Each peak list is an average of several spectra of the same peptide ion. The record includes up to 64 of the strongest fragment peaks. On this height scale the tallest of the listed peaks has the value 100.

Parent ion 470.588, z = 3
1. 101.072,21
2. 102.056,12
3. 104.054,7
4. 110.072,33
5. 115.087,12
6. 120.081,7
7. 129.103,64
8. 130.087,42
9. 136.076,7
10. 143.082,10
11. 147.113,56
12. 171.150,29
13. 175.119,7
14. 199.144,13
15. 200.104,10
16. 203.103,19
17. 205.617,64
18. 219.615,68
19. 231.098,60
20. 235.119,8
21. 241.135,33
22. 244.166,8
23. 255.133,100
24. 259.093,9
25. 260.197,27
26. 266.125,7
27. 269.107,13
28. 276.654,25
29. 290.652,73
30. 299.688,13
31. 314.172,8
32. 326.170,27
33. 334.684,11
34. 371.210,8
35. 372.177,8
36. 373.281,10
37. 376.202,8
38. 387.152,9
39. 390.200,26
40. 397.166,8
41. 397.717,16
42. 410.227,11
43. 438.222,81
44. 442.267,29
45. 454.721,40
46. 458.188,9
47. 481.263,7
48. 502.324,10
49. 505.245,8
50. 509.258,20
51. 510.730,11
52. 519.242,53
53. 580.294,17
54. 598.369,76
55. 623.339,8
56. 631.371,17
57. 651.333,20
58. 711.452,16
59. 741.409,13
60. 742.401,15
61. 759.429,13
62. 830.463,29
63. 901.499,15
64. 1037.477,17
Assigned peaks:
ion	m/z
y1 +K	147.113
y2 +L	260.197
y3 +I	373.281
y4 +E	502.324
y5 +E	631.371
y6 +Q	759.429
y7 +A	830.463
y8 +A	901.499
b4	438.222
b4++	219.615
b5 +A	509.258
b5++	255.133
b6 +A	580.294
b6++	290.652
b7 +A	651.333
b7++	326.170
b8++ +Q	390.200
b9++ +E	454.721
b10 +E	1037.477
b10++	519.242
y1-H2O	129.103
y1-NH3	130.087
y6-H2O	741.409
y6-NH3	742.401
y6-H2O++	371.210
b10-NH3++	510.730
a4	410.227
a5	481.263
a7	623.339
int. AA-CO	115.087
int. AA	143.082
int. AQ	200.104
int. EE-CO	231.098
int. EE	259.093
int. EEI	372.177
int. QEE	387.152
int. AQEE	458.188
immonium Q	101.072
immonium E	102.056
immonium H	110.072
Ranking:
- GRSHAAAQEEILK | 99%
Molecular formula: C59H100N20O20 | Calculated mass: 1408.7423 Da

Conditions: Origin (species): Escherichia coli. Peptides were fragmented with HCD.